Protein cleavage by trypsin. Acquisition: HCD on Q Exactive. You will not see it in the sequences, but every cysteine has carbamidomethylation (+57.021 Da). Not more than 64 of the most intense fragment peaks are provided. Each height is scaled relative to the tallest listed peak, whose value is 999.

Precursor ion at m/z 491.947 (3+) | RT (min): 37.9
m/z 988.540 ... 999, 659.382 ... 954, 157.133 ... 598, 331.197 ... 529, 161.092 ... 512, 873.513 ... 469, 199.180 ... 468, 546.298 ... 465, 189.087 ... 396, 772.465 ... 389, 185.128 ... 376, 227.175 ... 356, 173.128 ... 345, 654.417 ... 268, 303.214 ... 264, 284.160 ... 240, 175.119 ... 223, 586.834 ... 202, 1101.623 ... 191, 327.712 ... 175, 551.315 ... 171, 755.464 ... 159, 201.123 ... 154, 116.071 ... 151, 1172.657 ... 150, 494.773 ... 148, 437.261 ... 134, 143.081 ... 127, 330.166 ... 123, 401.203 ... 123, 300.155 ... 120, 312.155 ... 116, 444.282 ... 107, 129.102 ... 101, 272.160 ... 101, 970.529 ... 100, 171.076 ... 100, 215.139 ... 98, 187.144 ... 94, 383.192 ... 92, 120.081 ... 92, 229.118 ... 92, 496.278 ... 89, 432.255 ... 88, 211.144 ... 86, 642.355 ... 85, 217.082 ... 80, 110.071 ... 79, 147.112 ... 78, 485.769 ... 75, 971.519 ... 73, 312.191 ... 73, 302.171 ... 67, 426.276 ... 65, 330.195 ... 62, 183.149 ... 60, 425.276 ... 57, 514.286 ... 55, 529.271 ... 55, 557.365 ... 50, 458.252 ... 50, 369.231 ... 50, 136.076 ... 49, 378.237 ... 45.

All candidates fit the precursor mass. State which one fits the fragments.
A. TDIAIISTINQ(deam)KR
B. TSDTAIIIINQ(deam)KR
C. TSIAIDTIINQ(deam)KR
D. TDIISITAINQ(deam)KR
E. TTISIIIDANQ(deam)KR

Option: C; peptide: TSIAIDTIINQ(deam)KR.

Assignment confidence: secure
Ions assigned: internal IA-CO 157.133, a2+ 161.092, b2-H2O+ 171.076, internal SI-CO 173.128, y1+ 175.119, internal IA 185.128, internal TI-CO 187.144, b2+ 189.087, internal II-CO 199.180, internal SI 201.123, internal TI 215.139, internal DT 217.082, internal II 227.175, internal ID 229.118, internal SIA 272.160, b3-H2O+ 284.160, internal AID 300.155, b3+ 302.171, y2+ 303.214, internal IDT-H2O 312.155, internal IDT 330.166, y5++ 330.195, internal AIDT 401.203, y3+ 432.255, y7++ 437.261, y8-H2O++ 485.769, y8++ 494.773, y4-NH3+ 529.271, y4+ 546.298, y9++ 551.315, y10++ 586.834, y5-NH3+ 642.355, y5+ 659.382, y6+ 772.465, y7+ 873.513, y8-H2O+ 970.529, y8-NH3+ 971.519, y8+ 988.540, y9+ 1101.623, y10+ 1172.657